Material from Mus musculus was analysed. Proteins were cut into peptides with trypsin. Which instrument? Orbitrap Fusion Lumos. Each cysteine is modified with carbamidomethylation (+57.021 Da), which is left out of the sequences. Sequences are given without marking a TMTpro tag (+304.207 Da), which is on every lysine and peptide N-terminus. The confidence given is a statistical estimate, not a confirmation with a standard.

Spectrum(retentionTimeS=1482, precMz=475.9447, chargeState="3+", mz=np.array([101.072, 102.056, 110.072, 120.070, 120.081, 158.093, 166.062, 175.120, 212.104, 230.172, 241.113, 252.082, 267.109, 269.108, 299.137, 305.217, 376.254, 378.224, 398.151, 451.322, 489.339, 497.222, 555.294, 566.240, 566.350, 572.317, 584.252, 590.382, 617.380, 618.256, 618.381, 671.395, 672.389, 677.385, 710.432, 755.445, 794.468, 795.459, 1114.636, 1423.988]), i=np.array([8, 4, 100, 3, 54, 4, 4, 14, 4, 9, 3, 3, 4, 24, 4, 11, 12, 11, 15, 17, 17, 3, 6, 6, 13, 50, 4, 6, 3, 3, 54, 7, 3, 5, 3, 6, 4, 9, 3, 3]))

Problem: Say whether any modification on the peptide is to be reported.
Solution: The answer is no.

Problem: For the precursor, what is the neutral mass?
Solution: 1424.812 Da, found by subtracting 1.00728 from the m/z and multiplying the difference by 3.

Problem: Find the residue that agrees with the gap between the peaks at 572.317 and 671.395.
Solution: The gap amounts to 99.078; the matching residue is valine (V) at residue mass 99.068.

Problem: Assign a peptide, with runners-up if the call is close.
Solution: ALEHVPNSVR
Confidence in the match: 99%

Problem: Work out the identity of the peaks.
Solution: 175.120 [y1 +R], 572.317 [y5], 671.395 [y6 +V], 376.254 [b1 +A], 489.339 [b2 +L], 618.381 [b3 +E], 755.445 [b4 +H], 378.224 [b4(2+)], 158.093 [y1-NH3], 555.294 [y5-NH3], 590.382 [a3], 212.104 [internal PN], 267.109 [internal EH], 299.137 [internal PNS], 102.056 [imm. E], 110.072 [imm. H], 305.217 [whole tag]